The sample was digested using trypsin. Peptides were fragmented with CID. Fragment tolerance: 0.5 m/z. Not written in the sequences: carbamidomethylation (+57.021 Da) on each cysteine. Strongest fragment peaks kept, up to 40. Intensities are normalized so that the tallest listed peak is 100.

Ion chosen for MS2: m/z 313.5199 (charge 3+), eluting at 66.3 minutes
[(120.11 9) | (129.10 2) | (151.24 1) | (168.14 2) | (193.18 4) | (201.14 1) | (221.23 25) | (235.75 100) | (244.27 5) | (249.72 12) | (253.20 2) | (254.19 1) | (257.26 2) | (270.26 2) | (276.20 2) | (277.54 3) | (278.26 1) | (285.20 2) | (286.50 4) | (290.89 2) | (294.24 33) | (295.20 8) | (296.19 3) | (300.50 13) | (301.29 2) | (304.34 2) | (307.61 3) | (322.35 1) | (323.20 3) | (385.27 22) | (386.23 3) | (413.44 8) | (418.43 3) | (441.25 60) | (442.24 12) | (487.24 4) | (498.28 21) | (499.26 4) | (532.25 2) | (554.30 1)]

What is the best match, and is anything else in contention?
LRDIFFK
Estimated probability: 99%

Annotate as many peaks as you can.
[(120.11, "F immonium"), (193.18, "b3^2"), (221.23, "y3^2"), (249.72, "b4^2"), (253.20, "b2-NH3"), (270.26, "b2"), (294.24, "y2"), (323.20, "b5^2"), (385.27, "b3"), (386.23, "b3 M+1"), (413.44, "y6^2"), (441.25, "y3"), (442.24, "y3 M+1"), (498.28, "b4"), (499.26, "b4 M+1")]

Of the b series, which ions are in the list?
b2, b3, b4 and b5.

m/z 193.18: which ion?
The annotation at m/z 193.18 is b3^2, which stands for the first 3 residues (LRD), charge 2+.

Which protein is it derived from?
Calcium-dependent protein kinase 31 (CGI_10015881, K1R8M9), residues 111 to 117 (not unique: other genes encoding it, 7).

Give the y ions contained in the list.
y2, y3 and y6.